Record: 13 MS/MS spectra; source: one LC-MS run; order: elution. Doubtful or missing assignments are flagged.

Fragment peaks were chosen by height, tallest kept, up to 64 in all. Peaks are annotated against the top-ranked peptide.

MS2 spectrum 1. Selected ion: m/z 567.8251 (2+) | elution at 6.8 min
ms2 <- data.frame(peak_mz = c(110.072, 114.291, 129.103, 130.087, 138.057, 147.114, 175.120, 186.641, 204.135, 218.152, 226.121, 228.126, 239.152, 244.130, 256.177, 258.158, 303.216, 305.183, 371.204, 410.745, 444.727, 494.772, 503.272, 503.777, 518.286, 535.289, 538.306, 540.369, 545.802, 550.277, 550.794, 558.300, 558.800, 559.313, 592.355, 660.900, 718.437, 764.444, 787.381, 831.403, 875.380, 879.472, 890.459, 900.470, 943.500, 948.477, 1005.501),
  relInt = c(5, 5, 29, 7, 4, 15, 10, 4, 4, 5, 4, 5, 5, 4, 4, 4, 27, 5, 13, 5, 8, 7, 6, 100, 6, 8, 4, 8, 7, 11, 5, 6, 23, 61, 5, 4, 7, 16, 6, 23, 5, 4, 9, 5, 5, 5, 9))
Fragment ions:
y1-H2O	129.103
y1-NH3	130.087
y1	147.114
y2	218.152
GVS-H2O internal	226.121
b2-NH3	239.152
GVS internal	244.130
b2	256.177
y3	305.183
b3	371.204
b9^2	494.772
y9^2	518.286
p-NH3^2	559.313
y7	764.444
y8	879.472
b8-NH3	900.470
Top candidate: VRDFRGVSAK
ID confidence: confident, 99%
Share of listed intensity explained: 36% | Backbone bonds with an ion: 6 of 9 | Order not fixed by the main ion series: F4-V7

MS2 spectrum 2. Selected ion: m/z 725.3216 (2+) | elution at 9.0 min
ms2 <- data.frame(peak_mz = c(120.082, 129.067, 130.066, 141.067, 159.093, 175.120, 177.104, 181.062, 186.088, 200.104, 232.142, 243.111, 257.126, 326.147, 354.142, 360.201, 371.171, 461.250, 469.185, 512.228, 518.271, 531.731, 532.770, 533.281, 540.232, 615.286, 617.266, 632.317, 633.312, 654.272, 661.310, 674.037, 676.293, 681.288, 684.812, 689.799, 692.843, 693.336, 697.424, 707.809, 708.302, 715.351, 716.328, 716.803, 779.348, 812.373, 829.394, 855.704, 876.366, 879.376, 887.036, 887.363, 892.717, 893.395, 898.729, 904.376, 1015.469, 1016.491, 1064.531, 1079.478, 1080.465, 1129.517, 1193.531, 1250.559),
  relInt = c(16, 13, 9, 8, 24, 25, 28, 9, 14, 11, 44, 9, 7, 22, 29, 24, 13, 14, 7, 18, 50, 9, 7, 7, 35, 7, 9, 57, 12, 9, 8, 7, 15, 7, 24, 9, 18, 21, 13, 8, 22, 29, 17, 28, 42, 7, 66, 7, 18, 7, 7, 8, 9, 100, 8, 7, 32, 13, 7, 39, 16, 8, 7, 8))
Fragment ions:
b2	129.067
imm(W)	159.093
y1	175.120
QG internal	186.088
b3	200.104
y2	232.142
AGN internal	243.111
b4	257.126
b5-NH3	354.142
y3	360.201
b5	371.171
y4	461.250
y5	518.271
y9-NH3^2	531.731
y6-NH3	615.286
y11-NH3^2	617.266
y6	632.317
b7-NH3	654.272
y13-NH3^2	681.288
y13^2	689.799
y7-CH4SO	715.351
p-NH3^2	716.803
y7	779.348
y8-CH4SO	829.394
y8-NH3	876.366
y8	893.395
y9-CH4SO	1015.469
y9	1079.478
y10-CH4SO	1129.517
Top candidate: AGAGNWNM(+15.99)NGTQGR
ID confidence: confident, 99%
Share of listed intensity explained: 63% | Backbone bonds with an ion: 13 of 13 | Order not fixed by the main ion series: none

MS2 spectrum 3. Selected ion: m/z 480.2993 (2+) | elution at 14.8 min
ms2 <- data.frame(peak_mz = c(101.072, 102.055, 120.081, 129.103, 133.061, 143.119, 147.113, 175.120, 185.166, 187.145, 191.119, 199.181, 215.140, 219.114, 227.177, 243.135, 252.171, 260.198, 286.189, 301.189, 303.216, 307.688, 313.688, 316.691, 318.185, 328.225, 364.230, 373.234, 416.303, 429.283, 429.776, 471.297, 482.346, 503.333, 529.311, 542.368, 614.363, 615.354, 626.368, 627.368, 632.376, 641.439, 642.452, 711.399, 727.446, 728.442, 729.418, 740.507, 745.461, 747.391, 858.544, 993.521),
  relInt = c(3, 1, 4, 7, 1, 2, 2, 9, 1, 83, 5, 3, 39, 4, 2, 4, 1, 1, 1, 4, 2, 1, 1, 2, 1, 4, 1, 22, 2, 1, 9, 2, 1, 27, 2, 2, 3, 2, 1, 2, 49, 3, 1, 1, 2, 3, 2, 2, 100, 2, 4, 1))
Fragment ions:
imm(E)	102.055
y1	175.120
a2	187.145
LL-CO internal	199.181
b2	215.140
LL internal	227.177
LE internal	243.135
y4^2	252.171
y2-NH3	286.189
y2	303.216
y5-H2O^2	307.688
y5^2	316.691
b3	328.225
y6-H2O^2	364.230
y6^2	373.234
y3	416.303
y7^2	429.776
p-H2O^2	471.297
y4	503.333
y5-H2O	614.363
y5-NH3	615.354
y5	632.376
y6-H2O	727.446
y6	745.461
y7	858.544
Top candidate: TLLESIKR
ID confidence: confident, 99%
Share of listed intensity explained: 86% | Backbone bonds with an ion: 7 of 7 | Order not fixed by the main ion series: none

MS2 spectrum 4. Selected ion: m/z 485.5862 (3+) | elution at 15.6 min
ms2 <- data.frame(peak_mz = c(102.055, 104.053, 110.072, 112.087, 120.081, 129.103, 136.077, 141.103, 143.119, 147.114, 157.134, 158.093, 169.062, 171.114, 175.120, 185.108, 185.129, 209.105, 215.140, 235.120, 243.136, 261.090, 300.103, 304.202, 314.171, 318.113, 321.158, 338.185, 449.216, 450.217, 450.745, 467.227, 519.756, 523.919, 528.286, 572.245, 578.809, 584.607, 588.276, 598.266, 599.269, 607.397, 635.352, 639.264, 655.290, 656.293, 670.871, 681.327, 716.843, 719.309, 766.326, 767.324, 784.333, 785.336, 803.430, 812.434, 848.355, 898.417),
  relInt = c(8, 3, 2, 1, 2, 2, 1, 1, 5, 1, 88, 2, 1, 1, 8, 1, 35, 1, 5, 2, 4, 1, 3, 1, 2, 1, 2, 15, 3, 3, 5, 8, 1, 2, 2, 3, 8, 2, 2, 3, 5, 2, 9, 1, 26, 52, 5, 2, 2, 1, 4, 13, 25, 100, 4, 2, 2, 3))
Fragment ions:
imm(E)	102.055
imm(H)	110.072
imm(R-NH3)	112.087
imm(F)	120.081
y1-H2O	129.103
y1	147.114
y5^2	304.202
b5	572.245
y5	607.397
b6	719.309
b7	848.355
Top candidate: DRNGEFEPHIIK
ID confidence: fairly confident, 90%
Share of listed intensity explained: 5% | Backbone bonds with an ion: 4 of 11 | Order not fixed by the main ion series: D1-E5, P8-I11
Another precursor seems to contribute: ALEGMEYR (2+), giving y1 175.120, b2 185.129, b3 314.171, y2 338.185, y3 467.227, y4 598.266, y5 655.290, y6 784.333

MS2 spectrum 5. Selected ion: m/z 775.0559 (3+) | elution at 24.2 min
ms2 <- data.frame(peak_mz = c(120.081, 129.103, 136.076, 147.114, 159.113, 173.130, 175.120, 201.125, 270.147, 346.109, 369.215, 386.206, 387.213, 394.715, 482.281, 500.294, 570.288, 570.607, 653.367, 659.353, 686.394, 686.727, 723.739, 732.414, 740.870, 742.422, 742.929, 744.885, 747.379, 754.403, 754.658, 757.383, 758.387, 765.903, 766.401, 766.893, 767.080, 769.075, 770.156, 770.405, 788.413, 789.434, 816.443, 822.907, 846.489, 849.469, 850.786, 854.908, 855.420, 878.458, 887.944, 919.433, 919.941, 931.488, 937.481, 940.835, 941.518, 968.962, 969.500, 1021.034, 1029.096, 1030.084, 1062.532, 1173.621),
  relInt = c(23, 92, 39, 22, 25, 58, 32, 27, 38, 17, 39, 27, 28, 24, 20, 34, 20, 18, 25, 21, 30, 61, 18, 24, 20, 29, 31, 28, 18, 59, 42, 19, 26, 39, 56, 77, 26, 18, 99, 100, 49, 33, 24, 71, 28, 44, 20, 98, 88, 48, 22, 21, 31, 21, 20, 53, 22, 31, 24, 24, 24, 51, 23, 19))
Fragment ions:
a2	173.130
y1	175.120
b2	201.125
b3-H2O	270.147
b4-H2O	369.215
y13^2	740.870
y15-CH4SO^2	822.907
y15^2	854.908
y16^2	919.433
y16^2 13C	919.941
y17^2	968.962
y9	1062.532
Top candidate: SLSVVEPMLGTM(+15.99)QVDKQAM(+15.99)AR
ID confidence: leaning, 80%
Not ruled out: SLSVVEPM(+15.99)LGTMQVDKQAM(+15.99)AR [doubtful, 10%]
These differ only in where the modification sits.

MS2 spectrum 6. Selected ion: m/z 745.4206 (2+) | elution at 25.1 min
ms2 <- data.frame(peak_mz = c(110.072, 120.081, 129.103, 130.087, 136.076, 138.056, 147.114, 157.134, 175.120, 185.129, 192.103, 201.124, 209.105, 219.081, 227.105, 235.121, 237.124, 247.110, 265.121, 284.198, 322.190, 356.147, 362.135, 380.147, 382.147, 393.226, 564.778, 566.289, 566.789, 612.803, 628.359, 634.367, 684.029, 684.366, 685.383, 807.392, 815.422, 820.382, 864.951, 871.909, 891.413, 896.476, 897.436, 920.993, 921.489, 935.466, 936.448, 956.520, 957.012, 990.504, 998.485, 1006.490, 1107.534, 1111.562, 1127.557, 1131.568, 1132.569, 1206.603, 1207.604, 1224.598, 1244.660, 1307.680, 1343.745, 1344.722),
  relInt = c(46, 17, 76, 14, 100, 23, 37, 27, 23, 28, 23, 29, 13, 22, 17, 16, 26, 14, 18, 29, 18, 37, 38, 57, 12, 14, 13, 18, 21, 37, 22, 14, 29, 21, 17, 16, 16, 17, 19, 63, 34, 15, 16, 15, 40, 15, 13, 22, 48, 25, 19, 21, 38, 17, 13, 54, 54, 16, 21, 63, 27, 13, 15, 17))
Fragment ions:
y1-H2O	129.103
y1-NH3	130.087
imm(Y)	136.076
y1	147.114
b11^2	566.289
b11^2 13C	566.789
b6	628.359
b7	685.383
b11	1131.568
b11 13C	1132.569
b12	1244.660
b13	1343.745
Top candidate: LRGMAVGPYADLVK
ID confidence: fairly confident, 90%
Share of listed intensity explained: 26% | Backbone bonds with an ion: 5 of 13 | Order not fixed by the main ion series: L1-V6, P8-D11

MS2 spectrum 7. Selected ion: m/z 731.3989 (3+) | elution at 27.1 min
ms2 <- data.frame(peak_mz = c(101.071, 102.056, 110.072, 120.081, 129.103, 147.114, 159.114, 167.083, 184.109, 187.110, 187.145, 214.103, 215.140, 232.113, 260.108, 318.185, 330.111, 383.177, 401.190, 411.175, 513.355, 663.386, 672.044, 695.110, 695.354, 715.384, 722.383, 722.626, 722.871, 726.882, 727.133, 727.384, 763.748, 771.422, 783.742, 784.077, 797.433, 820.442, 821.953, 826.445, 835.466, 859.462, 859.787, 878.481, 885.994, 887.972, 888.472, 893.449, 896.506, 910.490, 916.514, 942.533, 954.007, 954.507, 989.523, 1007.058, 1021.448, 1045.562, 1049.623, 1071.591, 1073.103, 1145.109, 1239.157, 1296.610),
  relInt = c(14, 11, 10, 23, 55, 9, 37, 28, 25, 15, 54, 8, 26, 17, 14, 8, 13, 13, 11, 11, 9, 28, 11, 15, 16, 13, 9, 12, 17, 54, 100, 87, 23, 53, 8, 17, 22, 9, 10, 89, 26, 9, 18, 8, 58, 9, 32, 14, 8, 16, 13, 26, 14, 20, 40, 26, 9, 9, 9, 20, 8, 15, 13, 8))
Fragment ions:
imm(E)	102.056
imm(H)	110.072
imm(F)	120.081
y1-H2O	129.103
y1	147.114
y2-NH3	187.110
a2	187.145
b2	215.140
y8	896.506
y16^2	910.490
y17^2	954.007
y17^2 13C	954.507
y18^2	989.523
Top candidate: TLASPSRLEHGFNFFKGVGK
ID confidence: fairly confident, 90%
Share of listed intensity explained: 21% | Backbone bonds with an ion: 5 of 19 | Order not fixed by the main ion series: T1-L2, P5-F12, N13-G19

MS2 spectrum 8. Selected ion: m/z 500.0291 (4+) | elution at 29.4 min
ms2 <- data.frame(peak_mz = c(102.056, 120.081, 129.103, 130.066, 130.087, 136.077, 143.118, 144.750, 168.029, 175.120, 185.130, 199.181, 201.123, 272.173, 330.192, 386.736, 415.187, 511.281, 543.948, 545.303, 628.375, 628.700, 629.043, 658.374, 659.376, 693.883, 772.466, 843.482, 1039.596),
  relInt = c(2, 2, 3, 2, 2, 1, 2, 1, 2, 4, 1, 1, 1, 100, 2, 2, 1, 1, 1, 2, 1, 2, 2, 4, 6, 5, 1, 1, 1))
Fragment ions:
imm(E)	102.056
a2	143.118
y1	175.120
y5^2	330.192
y6^2	386.736
y4-NH3	545.303
y5	659.376
y6	772.466
Top candidate: AVGEDIVEGEILLPIHHR
ID confidence: tentative, 60%

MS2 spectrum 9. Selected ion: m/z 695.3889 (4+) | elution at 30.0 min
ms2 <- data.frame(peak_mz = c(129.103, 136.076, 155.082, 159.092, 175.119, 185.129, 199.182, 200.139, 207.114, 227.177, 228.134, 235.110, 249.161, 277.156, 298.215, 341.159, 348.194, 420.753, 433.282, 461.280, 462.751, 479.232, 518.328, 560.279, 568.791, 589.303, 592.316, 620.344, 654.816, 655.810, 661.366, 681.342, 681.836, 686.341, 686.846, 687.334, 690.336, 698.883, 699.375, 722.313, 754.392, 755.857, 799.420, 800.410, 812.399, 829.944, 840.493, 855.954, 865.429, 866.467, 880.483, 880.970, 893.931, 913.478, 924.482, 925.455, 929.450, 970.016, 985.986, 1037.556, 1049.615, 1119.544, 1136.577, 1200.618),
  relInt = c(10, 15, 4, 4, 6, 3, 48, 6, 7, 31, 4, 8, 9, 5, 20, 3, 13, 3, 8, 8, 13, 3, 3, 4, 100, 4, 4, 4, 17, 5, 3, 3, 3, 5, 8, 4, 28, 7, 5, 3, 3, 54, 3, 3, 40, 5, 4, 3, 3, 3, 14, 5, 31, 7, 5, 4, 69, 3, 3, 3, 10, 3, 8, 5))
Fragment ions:
y1-H2O	129.103
imm(Y)	136.076
y2-H2O	200.139
a2	249.161
b2	277.156
b7^2	420.753
b4	518.328
y13^2	698.883
y21^3	754.392
y15^2	799.420
b7	840.493
y16^2	855.954
y17^2	913.478
y18^2	970.016
y10	1037.556
y11	1200.618
Top candidate: YLKLPPQIDLSNPVYSKEYIGAAAK
ID confidence: fairly confident, 90%
Share of listed intensity explained: 12% | Backbone bonds with an ion: 9 of 24 | Order not fixed by the main ion series: Y1-L2, K3-L4, P5-Q7, S11-N12, P13-V14, S16-K25

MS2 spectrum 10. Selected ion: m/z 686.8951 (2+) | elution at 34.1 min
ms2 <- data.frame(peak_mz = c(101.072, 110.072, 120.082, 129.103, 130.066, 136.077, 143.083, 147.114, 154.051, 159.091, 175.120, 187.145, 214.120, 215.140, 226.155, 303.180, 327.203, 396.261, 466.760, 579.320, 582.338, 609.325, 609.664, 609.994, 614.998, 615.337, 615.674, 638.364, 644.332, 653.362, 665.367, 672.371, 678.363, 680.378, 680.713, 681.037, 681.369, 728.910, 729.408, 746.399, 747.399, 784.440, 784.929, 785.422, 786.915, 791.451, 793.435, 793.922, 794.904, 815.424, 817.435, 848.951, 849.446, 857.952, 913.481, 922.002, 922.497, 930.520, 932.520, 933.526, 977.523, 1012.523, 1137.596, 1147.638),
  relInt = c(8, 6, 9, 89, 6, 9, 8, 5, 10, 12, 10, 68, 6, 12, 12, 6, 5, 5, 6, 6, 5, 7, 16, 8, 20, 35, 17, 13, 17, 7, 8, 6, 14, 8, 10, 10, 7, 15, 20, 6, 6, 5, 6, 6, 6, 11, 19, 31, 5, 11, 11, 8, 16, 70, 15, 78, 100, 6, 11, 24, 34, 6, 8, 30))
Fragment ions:
imm(Q)	101.072
imm(F)	120.082
imm(W)	159.091
y1	175.120
b2	226.155
y2	303.180
b4	396.261
b5	582.338
y10^2	638.364
y5	678.363
y6	791.451
y7	977.523
y9	1147.638
Top candidate: PKGIWIFVEQR
ID confidence: fairly confident, 90%
Share of listed intensity explained: 16% | Backbone bonds with an ion: 7 of 10 | Order not fixed by the main ion series: G3-I4, F7-E9

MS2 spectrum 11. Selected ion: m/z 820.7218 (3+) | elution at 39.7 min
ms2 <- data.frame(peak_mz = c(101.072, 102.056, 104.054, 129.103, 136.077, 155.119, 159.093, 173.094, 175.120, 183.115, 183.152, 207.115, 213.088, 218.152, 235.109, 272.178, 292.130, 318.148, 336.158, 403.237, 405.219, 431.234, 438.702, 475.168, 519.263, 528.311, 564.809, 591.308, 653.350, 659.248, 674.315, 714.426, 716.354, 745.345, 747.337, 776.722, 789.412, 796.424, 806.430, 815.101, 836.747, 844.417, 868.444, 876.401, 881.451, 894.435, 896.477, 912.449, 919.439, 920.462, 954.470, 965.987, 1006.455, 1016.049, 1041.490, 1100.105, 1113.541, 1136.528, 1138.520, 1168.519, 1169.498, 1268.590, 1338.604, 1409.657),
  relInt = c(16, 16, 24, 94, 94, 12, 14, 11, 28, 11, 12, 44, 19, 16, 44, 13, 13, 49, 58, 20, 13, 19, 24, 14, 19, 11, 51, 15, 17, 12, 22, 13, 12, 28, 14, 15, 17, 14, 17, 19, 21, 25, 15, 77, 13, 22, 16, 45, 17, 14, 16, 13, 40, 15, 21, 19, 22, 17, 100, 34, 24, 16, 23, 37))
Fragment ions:
imm(E)	102.056
imm(M)	104.054
y1-H2O	129.103
imm(Y)	136.077
imm(W)	159.093
a2	207.115
y2	218.152
b2	235.109
b3-H2O	318.148
b3	336.158
AAVY internal	405.219
b4-H2O	431.234
y7^2	438.702
y4	519.263
y7	876.401
y17^2	1006.455
y19^2	1113.541
y9	1168.519
y11	1338.604
y12	1409.657
Top candidate: YATLPDMMKAAVYEPEMWDAK
ID confidence: fairly confident, 90%
Share of listed intensity explained: 47% | Backbone bonds with an ion: 9 of 20 | Order not fixed by the main ion series: Y1-A2, P5-K9, A11-V12, Y13-E14, P15-M17, W18-D19, A20-K21

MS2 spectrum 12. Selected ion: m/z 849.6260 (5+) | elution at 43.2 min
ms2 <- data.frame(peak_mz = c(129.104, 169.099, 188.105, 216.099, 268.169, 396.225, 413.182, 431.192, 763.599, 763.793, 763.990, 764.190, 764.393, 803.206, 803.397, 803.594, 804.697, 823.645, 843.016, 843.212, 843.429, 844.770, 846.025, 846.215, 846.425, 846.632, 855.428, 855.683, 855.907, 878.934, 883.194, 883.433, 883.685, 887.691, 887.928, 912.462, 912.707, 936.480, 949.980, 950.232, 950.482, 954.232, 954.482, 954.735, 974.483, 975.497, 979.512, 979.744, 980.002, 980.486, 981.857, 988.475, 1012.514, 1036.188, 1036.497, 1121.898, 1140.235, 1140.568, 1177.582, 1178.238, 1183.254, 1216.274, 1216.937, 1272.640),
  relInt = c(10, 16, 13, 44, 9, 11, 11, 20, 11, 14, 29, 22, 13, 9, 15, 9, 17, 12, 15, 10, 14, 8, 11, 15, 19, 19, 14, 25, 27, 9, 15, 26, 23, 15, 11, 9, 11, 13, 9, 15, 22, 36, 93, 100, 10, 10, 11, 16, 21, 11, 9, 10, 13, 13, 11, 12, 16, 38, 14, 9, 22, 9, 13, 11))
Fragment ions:
a2	188.105
b2	216.099
PAV internal	268.169
PAVQ internal	396.225
b4-H2O	413.182
b4	431.192
y14-NH3^2	764.393
p-H2O^5	846.025
p-NH3^5	846.215
b9	883.433
b18-H2O^2	912.462
b10	954.482
y26^3	974.483
y32^3	1140.235
y32^3 13C	1140.568
Top candidate: NTNTPAVQGAGQALDQFKWEIANGMGVQLGGDRTSRENGR
ID confidence: tentative, 60%

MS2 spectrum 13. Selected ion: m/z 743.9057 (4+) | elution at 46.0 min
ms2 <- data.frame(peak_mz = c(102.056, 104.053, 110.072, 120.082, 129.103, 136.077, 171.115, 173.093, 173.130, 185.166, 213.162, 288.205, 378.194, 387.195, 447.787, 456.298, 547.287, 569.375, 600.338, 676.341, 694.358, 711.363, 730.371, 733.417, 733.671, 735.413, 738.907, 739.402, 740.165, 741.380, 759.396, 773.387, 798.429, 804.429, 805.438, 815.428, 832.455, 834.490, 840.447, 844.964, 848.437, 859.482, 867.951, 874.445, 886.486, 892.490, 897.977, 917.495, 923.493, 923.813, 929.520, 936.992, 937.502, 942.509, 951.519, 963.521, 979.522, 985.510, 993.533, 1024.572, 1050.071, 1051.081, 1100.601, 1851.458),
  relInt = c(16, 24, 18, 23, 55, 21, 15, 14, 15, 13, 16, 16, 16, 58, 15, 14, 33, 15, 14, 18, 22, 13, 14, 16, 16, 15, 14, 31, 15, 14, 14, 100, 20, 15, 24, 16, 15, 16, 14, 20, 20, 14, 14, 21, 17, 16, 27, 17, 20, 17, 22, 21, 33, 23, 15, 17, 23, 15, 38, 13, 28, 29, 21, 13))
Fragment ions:
imm(E)	102.056
imm(M)	104.053
b2	171.115
y7-H2O^2	378.194
y7^2	387.195
y5	547.287
y6	676.341
p-H2O^4	739.402
y7	773.387
y15^2	834.490
y8	874.445
b17^2	936.992
y17^2	942.509
b18^2	993.533
b19^2	1050.071
y10	1100.601
Top candidate: LGMQTMDKAITDLLRQGIITPETAAER
ID confidence: fairly confident, 90%
Share of listed intensity explained: 36% | Backbone bonds with an ion: 9 of 26 | Order not fixed by the main ion series: L1-G2, M3-I10, T11-D12, L13-G17, T23-R27

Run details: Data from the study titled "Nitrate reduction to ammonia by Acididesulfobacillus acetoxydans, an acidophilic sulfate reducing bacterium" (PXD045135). Taxon: Acididesulfobacillus acetoxydans. Sample conditions: strain: DSM 29876; material: cells; medium: anoxic basal medium with glycerol and yeast extract; time: mid-exponential phase; treatment: sulfate as electron acceptor (20 mM sulfate). Digestion was done with trypsin. Which instrument and fragmentation? Orbitrap Exploris 480 and HCD.